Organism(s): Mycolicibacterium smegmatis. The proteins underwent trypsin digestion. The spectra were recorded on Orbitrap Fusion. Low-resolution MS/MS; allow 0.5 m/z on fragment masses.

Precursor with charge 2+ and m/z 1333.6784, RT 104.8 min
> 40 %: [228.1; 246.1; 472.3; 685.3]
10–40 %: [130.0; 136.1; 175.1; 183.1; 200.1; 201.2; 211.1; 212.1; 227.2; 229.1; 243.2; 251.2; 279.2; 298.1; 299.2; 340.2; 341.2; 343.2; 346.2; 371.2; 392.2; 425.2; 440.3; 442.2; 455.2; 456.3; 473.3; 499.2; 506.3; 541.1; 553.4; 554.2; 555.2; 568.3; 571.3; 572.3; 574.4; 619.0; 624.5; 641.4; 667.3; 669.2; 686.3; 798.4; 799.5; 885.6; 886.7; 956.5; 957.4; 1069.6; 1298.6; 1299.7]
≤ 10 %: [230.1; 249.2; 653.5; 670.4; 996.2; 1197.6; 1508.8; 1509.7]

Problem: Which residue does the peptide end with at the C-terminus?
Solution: Arginine (R)

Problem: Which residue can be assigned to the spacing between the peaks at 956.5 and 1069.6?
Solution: The spacing of 113.1 matches leucine or isoleucine (L/I), whose residue mass is 113.1.

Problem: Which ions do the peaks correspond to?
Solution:
136.1,immonium Y
175.1,y1
200.1,a2
211.1,b2-NH3
228.1,b2
246.1,y2
341.2,b3
455.2,y4-NH3
456.3,b4
472.3,y4
473.3,y4+i
553.4,y5-H2O
571.3,y5
685.3,y6
686.3,y6+i
798.4,y7
885.6,y8
886.7,y8+i
956.5,y9
957.4,y9+i
1069.6,y10
1197.6,y11
1298.6,y12
1299.7,y12+i
1508.8,y14
1509.7,y14+i

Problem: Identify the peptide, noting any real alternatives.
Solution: INIDYYGSMTPITQLASINVPEAR
Confidence: 0.99

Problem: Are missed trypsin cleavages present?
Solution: None were missed.

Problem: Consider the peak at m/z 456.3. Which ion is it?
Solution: The peak at m/z 456.3 belongs to b4, i.e. the first 4 residues (INID), charge 1+.

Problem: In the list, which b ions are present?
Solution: b2, b3 and b4.